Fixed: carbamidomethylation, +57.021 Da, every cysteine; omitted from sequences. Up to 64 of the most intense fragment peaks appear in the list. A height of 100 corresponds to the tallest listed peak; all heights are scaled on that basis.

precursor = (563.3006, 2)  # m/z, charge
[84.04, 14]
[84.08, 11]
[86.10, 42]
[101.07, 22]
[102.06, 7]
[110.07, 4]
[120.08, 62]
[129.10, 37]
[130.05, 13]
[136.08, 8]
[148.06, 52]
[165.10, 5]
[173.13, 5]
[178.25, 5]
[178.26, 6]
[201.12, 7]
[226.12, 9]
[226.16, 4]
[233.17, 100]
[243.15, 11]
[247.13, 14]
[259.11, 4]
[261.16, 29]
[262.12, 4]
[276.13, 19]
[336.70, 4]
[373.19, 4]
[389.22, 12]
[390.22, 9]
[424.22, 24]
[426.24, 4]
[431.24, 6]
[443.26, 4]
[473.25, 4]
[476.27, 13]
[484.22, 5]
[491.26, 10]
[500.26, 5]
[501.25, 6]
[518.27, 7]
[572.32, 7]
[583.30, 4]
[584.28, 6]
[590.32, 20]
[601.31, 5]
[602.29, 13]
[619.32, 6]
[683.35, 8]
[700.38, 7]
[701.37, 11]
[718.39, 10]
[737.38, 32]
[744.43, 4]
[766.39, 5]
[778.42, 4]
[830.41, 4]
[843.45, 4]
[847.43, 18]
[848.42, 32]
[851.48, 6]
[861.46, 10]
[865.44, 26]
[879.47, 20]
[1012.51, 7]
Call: LFQFNKTVE
P(correct): 0.99
Precursor mass error: +0.0 ppm
Intensity explained: 77%
Taxon: Homo sapiens
Residues the ladder does not order: none
Interpreted peaks: a2 233.17, imm F 120.08, y1 148.06, imm L/I 86.10, y6 737.38, y7-NH3 848.42, b2 261.16, y7 865.44, y7-H2O++ 424.22, imm Q 101.07, y5 590.32, b7 879.47, internal-FQ 276.13, y7-H2O 847.43, imm E-H2O 84.04, y2 247.13, y1-H2O 130.05, y4 476.27, b3 389.22, imm K-NH3 84.08, internal-NK 243.15, b7-H2O 861.46, internal-FNKT 491.26, internal-FNK 390.22, y8 1012.51, imm E 102.06, b4-H2O 518.27, internal-TV 201.12, a7 851.48, b7-H2O++ 431.24, internal-TV-CO 173.13, internal-NKTV 443.26, b6 778.42, internal-FN 262.12

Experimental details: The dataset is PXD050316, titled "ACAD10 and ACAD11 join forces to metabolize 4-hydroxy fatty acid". Material from Homo sapiens was analysed. The study examines how ACAD10 and ACAD11 metabolize 4-hydroxy fatty acids and how ACAD10 is internally cleaved during maturation. This dataset contains proteomic analysis of HA-tagged ACAD10 pulled down from HepG2 cells, used to map the internal cleavage site of ACAD10 by searching with trypsin or GluC (semi-specific) digestion settings. Experimental condition: material: cell lysate affinity pull-down; extract: anti-HA pull-down. Digest: Glu-C. Note that the data were acquired on Orbitrap Fusion Lumos with HCD fragmentation.